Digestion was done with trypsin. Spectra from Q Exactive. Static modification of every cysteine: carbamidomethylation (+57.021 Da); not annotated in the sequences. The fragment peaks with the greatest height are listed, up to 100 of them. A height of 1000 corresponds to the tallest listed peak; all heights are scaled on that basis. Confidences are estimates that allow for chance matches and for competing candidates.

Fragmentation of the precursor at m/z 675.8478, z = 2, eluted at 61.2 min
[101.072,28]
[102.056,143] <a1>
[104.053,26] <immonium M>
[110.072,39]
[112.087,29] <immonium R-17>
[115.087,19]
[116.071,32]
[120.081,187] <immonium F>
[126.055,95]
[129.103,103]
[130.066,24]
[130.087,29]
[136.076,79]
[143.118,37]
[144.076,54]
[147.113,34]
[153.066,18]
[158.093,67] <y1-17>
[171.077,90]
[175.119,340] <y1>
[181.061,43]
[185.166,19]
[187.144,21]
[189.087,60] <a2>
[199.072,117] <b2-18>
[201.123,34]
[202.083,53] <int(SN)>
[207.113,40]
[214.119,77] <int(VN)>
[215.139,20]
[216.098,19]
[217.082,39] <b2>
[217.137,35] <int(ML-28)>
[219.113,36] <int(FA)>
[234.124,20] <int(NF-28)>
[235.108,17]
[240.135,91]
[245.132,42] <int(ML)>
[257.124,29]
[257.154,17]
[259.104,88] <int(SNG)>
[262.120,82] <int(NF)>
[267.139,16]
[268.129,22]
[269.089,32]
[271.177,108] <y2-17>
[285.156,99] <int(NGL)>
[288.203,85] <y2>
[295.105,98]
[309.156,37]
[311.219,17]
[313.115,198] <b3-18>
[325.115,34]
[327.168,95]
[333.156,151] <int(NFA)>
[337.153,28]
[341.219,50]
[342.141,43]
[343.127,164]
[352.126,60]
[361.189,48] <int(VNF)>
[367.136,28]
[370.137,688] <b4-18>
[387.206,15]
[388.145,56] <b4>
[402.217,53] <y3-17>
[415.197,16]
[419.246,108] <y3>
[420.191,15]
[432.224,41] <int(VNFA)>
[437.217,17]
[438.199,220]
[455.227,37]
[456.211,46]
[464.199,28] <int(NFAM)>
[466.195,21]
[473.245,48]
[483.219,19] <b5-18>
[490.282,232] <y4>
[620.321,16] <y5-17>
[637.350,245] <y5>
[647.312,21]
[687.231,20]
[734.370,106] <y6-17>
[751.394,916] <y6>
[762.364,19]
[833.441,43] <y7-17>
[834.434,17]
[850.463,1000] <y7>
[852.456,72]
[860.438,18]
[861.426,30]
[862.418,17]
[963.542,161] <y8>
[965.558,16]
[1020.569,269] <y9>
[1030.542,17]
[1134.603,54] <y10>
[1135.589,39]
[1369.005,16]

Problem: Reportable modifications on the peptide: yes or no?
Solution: No, none to report.

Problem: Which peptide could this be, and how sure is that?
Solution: ESNGLVNFAMLR (99%)

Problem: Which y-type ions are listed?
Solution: y1, y2, y3, y4, y5, y6, y7, y8, y9 and y10.